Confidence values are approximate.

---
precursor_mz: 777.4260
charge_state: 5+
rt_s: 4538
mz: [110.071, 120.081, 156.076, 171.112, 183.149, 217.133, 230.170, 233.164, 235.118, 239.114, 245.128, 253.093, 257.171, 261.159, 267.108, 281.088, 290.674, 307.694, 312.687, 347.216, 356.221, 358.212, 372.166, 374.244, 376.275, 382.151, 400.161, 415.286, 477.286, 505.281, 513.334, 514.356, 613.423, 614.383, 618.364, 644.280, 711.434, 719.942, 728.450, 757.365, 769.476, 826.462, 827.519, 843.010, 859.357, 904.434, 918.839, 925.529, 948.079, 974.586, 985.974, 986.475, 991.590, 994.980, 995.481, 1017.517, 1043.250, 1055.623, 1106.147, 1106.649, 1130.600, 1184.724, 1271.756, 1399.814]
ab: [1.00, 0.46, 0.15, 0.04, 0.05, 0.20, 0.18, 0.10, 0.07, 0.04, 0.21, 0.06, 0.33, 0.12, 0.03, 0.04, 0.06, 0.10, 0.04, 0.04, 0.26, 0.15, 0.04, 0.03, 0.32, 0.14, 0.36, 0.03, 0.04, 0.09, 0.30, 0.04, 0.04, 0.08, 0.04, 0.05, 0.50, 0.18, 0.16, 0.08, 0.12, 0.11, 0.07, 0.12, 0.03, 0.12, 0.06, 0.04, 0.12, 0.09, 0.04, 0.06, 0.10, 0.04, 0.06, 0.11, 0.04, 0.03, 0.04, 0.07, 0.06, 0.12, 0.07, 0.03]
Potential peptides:
1. FDHPFLFIIFEEHTQSPIFVGK[TMT6plex]VVDPTHK[TMT6plex] (prob. 0.50)
2. FDHPFLFIIFEEHTQSPLFVGK[TMT6plex]VVDPTHK[TMT6plex] (prob. 0.50)
Peaks accounted for for the leading candidate:
110.071,imm(H)
120.081,imm(F)
217.133,int PF-CO
230.170,tag ion
233.164,int FL-CO
235.118,int HP
239.114,int HT
245.128,int PF
253.093,int DH
257.171,y2²⁺
261.159,int FL
267.108,int EH
307.694,y3²⁺
347.216,y4-H2O²⁺
356.221,y4²⁺
358.212,int PFL
372.166,a3
374.244,int LFI
376.275,y1
382.151,b3-H2O
400.161,b3
415.286,int GK[TMT6plex]
505.281,int PFLF
513.334,y2
514.356,int VGK[TMT6plex]
613.423,int VGK[TMT6plex]V
614.383,y3
618.364,int PFLFI
644.280,b5
711.434,y4
719.942,y9²⁺
757.365,b6
769.476,y10²⁺
826.462,y5
843.010,y11²⁺
904.434,b7
925.529,y6
948.079,y13²⁺
985.974,b16-H2O²⁺
986.475,b16-NH3²⁺
991.590,y14²⁺
994.980,b16²⁺
995.481,b16²⁺ isotope
1017.517,b8
1055.623,y15²⁺
1106.147,y16²⁺
1106.649,y16²⁺ isotope
1130.600,b9

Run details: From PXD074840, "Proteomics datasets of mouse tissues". Taxon: Mus musculus. Tissue lysis in RIPA, acetone precipitation, trypsin digestion, TMT11plex labelling, ZIC-HILIC glycopeptide enrichment; Vanquish Neo nanoLC, Orbitrap Exploris 240, DDA stepped HCD. Conditions of this sample: strain: C57BL/6N; sex: male and female mixed in TMT set. The protein sample was treated with trypsin for digestion. Instrument and fragmentation method: Orbitrap Exploris 240, HCD.